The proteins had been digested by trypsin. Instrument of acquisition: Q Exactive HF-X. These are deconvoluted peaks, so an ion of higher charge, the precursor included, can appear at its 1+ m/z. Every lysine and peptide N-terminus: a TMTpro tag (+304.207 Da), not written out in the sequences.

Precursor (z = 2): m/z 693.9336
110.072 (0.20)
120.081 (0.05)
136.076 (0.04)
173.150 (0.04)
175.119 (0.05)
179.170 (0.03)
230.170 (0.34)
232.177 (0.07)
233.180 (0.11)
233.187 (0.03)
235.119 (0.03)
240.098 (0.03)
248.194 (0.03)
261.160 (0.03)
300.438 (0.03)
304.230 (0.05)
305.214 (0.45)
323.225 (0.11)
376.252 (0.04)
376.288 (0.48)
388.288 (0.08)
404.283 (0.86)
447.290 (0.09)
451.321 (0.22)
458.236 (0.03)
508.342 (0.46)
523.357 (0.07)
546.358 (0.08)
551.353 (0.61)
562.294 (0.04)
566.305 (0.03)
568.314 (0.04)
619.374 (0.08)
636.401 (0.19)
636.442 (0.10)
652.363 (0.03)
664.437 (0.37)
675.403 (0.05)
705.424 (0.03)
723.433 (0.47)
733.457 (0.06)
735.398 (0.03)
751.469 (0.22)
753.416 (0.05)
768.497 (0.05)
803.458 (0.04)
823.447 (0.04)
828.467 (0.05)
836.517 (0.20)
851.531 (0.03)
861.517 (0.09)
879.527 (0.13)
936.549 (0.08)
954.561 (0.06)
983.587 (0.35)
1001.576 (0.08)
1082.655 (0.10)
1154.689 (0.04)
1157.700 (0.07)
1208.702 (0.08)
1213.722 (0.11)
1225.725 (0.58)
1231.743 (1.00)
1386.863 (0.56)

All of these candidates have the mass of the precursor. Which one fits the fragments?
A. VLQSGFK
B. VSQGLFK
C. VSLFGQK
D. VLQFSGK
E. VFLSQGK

E; VFLSQGK. Matched b and y ion counts: 4 for A, 6 for B, 6 for C, 6 for D and 12 for E.

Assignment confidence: 99%
Annotated peaks: 404.28 -> b1; 551.35 -> b2; 1386.86 -> precursor; 376.29 -> a1; 723.43 -> y4; 508.34 -> y2; 305.21 -> whole tag; 664.44 -> b3; 983.59 -> y6; 451.32 -> y1; 751.47 -> b4; 836.52 -> y5; 636.40 -> y3; 879.53 -> b5; 636.44 -> a3; 861.52 -> b5-H2O; 936.55 -> b6; 619.37 -> y3-NH3; 523.36 -> a2; 733.46 -> b4-H2O; 120.08 -> immonium F; 851.53 -> a5; 705.42 -> y4-H2O; 261.16 -> internal-FL